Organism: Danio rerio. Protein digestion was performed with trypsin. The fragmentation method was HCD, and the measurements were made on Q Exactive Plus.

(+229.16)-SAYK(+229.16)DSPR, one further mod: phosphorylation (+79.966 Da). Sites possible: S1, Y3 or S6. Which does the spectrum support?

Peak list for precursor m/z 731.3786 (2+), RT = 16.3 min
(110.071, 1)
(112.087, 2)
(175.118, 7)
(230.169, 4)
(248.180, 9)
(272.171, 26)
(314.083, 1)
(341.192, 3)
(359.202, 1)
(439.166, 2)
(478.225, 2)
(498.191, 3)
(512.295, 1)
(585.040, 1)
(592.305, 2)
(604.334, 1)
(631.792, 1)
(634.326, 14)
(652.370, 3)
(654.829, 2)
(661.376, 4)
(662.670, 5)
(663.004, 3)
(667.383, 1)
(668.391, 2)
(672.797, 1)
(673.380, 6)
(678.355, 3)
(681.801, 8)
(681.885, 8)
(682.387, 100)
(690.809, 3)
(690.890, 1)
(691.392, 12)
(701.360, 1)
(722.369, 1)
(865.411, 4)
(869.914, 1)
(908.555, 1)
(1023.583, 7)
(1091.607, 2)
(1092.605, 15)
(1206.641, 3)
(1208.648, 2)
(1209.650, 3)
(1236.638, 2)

Localized to S6: (+229.16)-SAYK(+229.16)DS(+79.97)PR. The fragment evidence, y3 at 439.166, b5^2+ at 512.295 and b5 at 1023.583, agrees with S6 but not with Y3. For y3 at 439.166, b5^2+ at 512.295 and b5 at 1023.583, S6 gives a match and placement on S1 gives none.

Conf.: almost certain
Annotated peaks:
- 112.087: immonium R-NH3
- 175.118: y1
- 230.169: cleaved tag
- 272.171: y2
- 341.192: y3-H3PO4
- 439.166: y3
- 512.295: b5^2+
- 682.387: p-H3PO4^2+
- 722.369: p-H2O^2+
- 908.555: b4
- 1023.583: b5
- 1092.605: b6-H3PO4